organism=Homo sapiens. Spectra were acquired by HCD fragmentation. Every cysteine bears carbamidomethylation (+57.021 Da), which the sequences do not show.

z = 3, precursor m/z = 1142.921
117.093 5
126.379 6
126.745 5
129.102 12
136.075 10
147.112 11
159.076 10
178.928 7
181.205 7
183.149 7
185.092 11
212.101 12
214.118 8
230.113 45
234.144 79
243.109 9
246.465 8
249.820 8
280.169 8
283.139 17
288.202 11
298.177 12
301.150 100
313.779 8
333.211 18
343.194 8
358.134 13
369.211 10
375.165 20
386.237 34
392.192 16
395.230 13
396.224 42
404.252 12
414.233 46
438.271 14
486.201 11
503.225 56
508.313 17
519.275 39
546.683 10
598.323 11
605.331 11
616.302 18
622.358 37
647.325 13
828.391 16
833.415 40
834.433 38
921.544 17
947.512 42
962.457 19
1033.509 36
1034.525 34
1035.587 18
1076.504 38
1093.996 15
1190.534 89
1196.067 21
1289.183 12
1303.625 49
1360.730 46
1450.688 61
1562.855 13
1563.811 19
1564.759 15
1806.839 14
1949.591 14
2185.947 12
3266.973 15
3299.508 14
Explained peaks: 147.112 [y1 +K], 234.144 [y2 +S], 333.211 [y3 +V], 404.252 [y4 +A], 519.275 [y5 +D], 647.325 [y6 +Q], 833.415 [y7 +W], 962.457 [y8 +E], 1076.504 [y9 +N], 1190.534 [y10 +N], 1303.625 [y11 +I], 1450.688 [y12 +F], 1563.811 [y13 +L], 1033.509 [y17²⁺], 1196.067 [y20²⁺ +PDI], 159.076 [b2 +SA], 230.113 [b3 +A], 301.150 [b4 +A], 414.233 [b5 +L], 598.323 [b7 +PS], 921.544 [b10 +PIL], 1035.587 [b11 +N], 1360.730 [b14 +PDI], 129.102 [y1-H2O], 386.237 [y4-H2O], 212.101 [b3-H2O], 283.139 [b4-H2O], 396.224 [b5-H2O], 185.092 [int. PS], 214.118 [int. AAA], 243.109 [int. NQ], 298.177 [int. LPS], 358.134 [int. NNE], 369.211 [int. ALPS], 375.165 [int. PYN], 395.230 [int. LPSP], 438.271 [int. PILN], 503.225 [int. PYNQ], 508.313 [int. PSPIL], 622.358 [int. PSPILN], 136.075 [Y immonium]
Best candidate: SAAALPSPILNPDIPYNQLFINNEWQDAVSK via the M+1 peak
Reliability: 90%
Also possible: -
Molecular formula: C156H237N39O48
Calculated monoisotopic mass: 3424.7303 Da
Intensity explained: 74%
Species: Homo sapiens
Neutral mass: 3425.741 Da (M+1 peak)